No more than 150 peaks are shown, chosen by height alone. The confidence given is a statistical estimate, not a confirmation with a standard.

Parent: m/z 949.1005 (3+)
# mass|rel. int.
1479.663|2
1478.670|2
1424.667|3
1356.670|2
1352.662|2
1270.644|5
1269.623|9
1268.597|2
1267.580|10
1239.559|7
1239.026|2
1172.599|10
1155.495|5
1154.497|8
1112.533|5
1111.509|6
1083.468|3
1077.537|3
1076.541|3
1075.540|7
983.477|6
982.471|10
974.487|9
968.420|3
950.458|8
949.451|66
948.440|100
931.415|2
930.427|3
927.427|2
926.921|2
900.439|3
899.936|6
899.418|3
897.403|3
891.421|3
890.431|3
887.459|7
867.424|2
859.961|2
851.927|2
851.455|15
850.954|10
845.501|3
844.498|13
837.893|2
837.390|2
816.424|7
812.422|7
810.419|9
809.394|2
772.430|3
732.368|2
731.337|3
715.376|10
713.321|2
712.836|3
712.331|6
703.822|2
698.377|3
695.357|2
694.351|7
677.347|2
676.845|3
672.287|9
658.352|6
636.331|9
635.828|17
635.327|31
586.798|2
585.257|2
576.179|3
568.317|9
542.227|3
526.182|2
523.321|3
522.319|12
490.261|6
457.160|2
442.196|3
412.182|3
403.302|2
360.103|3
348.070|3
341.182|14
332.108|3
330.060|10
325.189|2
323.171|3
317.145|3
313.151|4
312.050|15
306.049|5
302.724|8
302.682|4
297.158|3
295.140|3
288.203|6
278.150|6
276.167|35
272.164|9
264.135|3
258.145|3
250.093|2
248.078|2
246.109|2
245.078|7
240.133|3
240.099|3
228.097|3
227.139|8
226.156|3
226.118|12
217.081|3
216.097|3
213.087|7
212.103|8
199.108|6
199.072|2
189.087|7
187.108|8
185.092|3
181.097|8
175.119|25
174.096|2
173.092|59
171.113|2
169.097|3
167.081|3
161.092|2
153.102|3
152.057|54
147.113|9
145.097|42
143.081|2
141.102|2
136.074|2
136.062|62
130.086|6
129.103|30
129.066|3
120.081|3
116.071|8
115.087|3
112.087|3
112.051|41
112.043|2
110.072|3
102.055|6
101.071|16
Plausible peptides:
#1 KPDEDSPQADAIQT[Phospho]PPTSATGPASQQK: 99%
Formula: C115H186N33O49P
Share of listed intensity explained: 27%
Cleavages seen: 19 of 26
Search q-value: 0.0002
Protein match: Protein transport protein sec73 (NCU01465, V5ILK3)
Observed mass: 2844.280 Da
Stretches of unproven order: K1-P2, E4-D5, P7-Q8, Q13-T14, P22-A23, S24-Q26
Peak labels:
147.113  y1
490.261  y4
658.352  y6
715.376  y7
816.424  y8
887.459  y9
974.487  y10
1075.540  y11
1172.599  y12
586.798  y12^2
1269.623  y13
635.327  y13^2
226.156  b2
341.182  b3
585.257  b5
672.287  b6
897.403  b8
968.420  b9
1083.468  b10
542.227  b10^2
1154.497  b11
1267.580  b12
129.103  y1-18
130.086  y1-17
258.145  y2-17
1352.662  y14-98
676.845  y14-98^2
837.390  y16-18^2
930.427  y18-18^2
323.171  b3-18
1478.670  b14-98
226.118  internal GPA
295.140  internal SPQ-18
297.158  internal PQA
313.151  internal SPQ
317.145  internal SATG
332.108  internal EDS
360.103  internal DED
412.182  internal PQAD
457.160  internal PDED
101.071  immonium Q
102.055  immonium E
635.828  y13^2 iso1
636.331  y13^2 iso2
677.347  y14-98^2 iso1
837.893  y16-18^2 iso1
1076.541  y11 iso1
1077.537  y11 iso2
1155.495  b11 iso1
1479.663  b14-98 iso1

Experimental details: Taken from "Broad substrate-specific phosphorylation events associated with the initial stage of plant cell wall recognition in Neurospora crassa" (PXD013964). The sample under study is from Neurospora crassa. Experimental condition: strain: FGSC 2489; genotype: wild type; medium: Vogel's salts, pre-grown on 2% sucrose; treatment: D-xylose; dose: 2 mM; time: 2 minute; extract: IMAC phosphopeptide enrichment. Digest: trypsin. Source instrument: Q Exactive.